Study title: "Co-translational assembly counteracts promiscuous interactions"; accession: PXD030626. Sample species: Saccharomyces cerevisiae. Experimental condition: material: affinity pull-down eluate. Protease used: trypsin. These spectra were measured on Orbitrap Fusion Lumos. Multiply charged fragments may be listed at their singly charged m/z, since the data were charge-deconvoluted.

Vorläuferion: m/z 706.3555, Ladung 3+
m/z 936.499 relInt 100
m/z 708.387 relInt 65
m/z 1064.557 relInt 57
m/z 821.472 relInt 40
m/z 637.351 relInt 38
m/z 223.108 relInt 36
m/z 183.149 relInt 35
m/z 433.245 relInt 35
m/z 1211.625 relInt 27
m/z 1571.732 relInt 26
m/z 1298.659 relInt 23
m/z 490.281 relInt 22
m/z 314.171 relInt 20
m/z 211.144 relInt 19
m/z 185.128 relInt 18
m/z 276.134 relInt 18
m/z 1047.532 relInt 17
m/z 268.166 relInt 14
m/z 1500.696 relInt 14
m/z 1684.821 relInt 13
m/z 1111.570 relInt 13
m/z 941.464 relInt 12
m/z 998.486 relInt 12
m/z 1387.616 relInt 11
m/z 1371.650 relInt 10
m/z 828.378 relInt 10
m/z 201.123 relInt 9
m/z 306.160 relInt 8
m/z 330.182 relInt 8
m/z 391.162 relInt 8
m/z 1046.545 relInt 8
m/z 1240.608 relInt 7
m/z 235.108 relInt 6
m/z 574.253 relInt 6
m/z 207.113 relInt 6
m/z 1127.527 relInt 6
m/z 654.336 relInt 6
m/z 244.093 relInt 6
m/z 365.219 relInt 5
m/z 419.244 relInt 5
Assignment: AIEMEGLTWGAHQFIPIGF (prob. 0.90)
Elemental formula: C100H145N23O26S
Mass error: -0.2 ppm
Bonds covered: 6 of 18
Species: Saccharomyces cerevisiae
Measured neutral mass: 2116.045 Da
Specificity: one end was not made by the enzyme
Residues the ladder does not order: A1-I2, M4-E5, G6-F14, P16-I17, G18-F19
Assigned peaks: y2 at 223.108, y4 at 433.245, b14 at 1571.732, b3 at 314.171, b2 at 185.128, b15 at 1684.821, b5 at 574.253